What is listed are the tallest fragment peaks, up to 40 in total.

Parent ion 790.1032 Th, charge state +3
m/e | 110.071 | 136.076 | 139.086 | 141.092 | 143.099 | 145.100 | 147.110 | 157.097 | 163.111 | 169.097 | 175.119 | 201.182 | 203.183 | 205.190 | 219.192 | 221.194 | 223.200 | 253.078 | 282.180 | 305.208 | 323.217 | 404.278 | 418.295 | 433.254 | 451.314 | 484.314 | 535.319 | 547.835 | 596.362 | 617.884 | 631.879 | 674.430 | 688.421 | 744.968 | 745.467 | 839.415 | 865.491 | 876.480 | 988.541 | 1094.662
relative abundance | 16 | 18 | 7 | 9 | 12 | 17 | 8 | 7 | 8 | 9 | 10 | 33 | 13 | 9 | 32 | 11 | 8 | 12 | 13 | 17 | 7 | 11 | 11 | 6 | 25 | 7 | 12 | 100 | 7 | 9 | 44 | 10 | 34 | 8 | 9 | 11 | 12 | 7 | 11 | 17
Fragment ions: 404.28 [b1] | 433.25 [y5^2] | 451.31 [y1] | 535.32 [b2] | 865.49 [y5] | 988.54 [b6]
Putative peptide: (itraq8)-VMPVEQIEVSSPSETK(itraq8)
Confidence in the match: 0.70
Could also be: n/a

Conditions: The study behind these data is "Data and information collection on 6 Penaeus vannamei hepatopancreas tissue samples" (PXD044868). The material is from Penaeus vannamei. Proteins were subjected to digestion with trypsin. Instrument | Q Exactive HF.